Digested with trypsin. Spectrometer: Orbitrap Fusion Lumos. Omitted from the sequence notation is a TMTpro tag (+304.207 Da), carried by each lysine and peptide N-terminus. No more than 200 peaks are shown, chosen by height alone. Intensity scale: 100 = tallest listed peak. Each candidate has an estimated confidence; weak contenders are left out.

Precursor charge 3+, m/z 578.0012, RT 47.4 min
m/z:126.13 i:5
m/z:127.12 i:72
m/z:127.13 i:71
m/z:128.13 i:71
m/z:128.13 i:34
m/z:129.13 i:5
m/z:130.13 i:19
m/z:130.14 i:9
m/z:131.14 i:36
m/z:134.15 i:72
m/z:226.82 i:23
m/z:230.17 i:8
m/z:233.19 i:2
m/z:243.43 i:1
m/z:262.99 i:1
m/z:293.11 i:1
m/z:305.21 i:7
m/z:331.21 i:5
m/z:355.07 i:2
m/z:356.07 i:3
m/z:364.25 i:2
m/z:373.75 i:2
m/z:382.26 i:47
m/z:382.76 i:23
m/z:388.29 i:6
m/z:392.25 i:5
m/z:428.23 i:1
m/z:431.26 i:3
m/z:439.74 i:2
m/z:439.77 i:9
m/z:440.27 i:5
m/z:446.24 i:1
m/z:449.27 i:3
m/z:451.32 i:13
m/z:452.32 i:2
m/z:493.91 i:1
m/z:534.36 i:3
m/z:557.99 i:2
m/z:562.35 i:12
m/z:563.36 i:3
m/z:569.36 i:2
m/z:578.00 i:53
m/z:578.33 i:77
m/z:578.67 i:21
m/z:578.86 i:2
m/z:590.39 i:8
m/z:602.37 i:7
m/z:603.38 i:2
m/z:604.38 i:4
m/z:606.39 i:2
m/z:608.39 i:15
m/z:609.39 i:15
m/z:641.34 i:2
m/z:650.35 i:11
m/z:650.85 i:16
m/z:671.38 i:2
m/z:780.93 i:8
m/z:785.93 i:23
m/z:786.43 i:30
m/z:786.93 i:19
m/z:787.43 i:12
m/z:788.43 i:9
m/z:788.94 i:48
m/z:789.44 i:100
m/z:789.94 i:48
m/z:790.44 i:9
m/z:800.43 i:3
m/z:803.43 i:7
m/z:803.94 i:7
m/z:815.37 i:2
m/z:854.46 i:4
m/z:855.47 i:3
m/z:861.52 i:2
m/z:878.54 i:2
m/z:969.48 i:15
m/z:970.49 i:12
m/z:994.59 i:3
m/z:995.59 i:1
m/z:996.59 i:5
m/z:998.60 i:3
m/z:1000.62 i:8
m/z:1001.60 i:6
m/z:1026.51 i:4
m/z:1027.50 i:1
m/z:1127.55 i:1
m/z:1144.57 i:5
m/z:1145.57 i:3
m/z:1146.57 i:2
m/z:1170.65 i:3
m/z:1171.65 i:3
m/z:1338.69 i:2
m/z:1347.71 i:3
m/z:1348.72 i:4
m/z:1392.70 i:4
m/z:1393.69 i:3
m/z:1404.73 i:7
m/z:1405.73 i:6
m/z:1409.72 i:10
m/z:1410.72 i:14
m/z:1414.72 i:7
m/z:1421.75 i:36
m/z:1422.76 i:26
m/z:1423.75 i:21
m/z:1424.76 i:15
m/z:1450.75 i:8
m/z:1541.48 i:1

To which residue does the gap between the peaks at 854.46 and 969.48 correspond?
A difference of 115.02 is observed; it matches aspartate (D), residue mass 115.03.

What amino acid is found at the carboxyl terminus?
The residue is lysine (K).

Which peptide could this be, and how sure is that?
SGLYEDGVRK 99%

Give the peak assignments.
{"578.33": "precursor+++ M+1", "134.15": "reporter", "127.12": "reporter", "127.13": "reporter", "128.13": "reporter", "578.00": "precursor+++", "382.26": "y4++", "131.14": "reporter", "128.13": "reporter", "382.76": "y4++ M+1", "130.13": "reporter", "969.48": "b6+", "451.32": "y1+", "562.35": "b3+", "970.49": "b6+ M+1", "439.77": "y5++", "130.14": "reporter", "590.39": "y2-NH3+", "305.21": "cleaved tag", "126.13": "reporter", "129.13": "reporter", "392.25": "b1+", "440.27": "y5++ M+1", "854.46": "b5+", "1026.51": "b7+", "431.26": "b2-H2O+", "563.36": "b3+ M+1", "449.27": "b2+", "534.36": "a3+", "1170.65": "y7+", "1171.65": "y7+ M+1", "855.47": "b5+ M+1", "878.54": "y5+", "641.34": "b9++", "861.52": "y5-NH3+", "364.25": "a1+", "452.32": "y1+ M+1", "373.75": "y4-NH3++", "1027.50": "b7+ M+1"}

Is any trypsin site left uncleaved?
The peptide has 1, after R9.

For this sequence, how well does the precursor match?
We calculate m/z 578.0010, so the error is +0.3 ppm.

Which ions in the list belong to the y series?
y1, y4, y5 and y7.

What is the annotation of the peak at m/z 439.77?
Peak at m/z 439.77, assigned y5++: the last 5 residues (DGVRK), charge 2+.